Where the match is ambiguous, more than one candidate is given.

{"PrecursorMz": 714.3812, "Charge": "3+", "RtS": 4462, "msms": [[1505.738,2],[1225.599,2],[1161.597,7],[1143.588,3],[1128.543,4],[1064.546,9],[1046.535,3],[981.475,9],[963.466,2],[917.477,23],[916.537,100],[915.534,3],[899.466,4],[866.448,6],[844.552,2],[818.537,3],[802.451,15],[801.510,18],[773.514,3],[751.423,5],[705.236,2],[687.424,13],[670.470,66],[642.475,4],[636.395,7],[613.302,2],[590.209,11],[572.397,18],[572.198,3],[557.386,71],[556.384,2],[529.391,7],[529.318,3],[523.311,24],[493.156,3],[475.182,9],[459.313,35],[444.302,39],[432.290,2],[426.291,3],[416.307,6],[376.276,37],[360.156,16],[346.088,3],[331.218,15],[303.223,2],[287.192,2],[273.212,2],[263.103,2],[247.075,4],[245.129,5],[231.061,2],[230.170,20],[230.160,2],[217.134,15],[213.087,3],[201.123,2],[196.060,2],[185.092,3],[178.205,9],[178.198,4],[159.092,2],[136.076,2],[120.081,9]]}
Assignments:
376.276 → y1 +K(+229.16)
523.311 → y2 +M(+15.99)
636.395 → y3 +L
751.423 → y4 +D
866.448 → y5 +D
981.475 → y6 +D
1128.543 → y7 +F
1225.599 → y8 +P
613.302 → y8 2+
331.218 → b1 +(+229.16)-T
444.302 → b2 +I
557.386 → b3 +I
670.470 → b4 +L
801.510 → b5 +M
916.537 → b6 +D
1505.738 → b11
459.313 → y2-CH4SO
572.397 → y3-CH4SO
687.424 → y4-CH4SO
802.451 → y5-CH4SO
917.477 → y6-CH4SO
963.466 → y6-H2O
1064.546 → y7-CH4SO
1161.597 → y8-CH4SO
426.291 → b2-H2O
303.223 → a1
416.307 → a2
529.391 → a3
642.475 → a4
773.514 → a5
185.092 → internal-DP-CO
213.087 → internal-DP
217.134 → internal-PF-CO
231.061 → internal-DD
245.129 → internal-PF
247.075 → internal-MD
263.103 → internal-FD
346.088 → internal-DDD
360.156 → internal-LMD
475.182 → internal-DPFD
493.156 → internal-FDDD
590.209 → internal-PFDDD
120.081 → imm(F)
230.170 → intact tag
Matches: {"(+229.16)-TIILMDPFDDDLM(+15.99)K(+229.16)": "very strong"}
Mods: a TMT 6/10/11-plex tag on the N-terminus, oxidation on M13 and a TMT 6/10/11-plex tag on K14 | Mass error: +0.8 ppm | Share of listed intensity explained: 92% | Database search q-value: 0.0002 | Taxon: Mus musculus | Neutral mass: 2140.122 Da | Residues whose order the peaks leave open: none

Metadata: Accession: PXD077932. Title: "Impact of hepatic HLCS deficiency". The sample was sourced from Mus musculus. Sample conditions: run type: fraction series; material: liver; genotype: Hlcs floxed; time: 24 h fasted; tmt mix: eGFP-injected control and iCre-injected Hlcs liver knockout; fraction: 6. The sample was digested using trypsin. How were the spectra acquired? On Orbitrap Fusion Lumos, using HCD.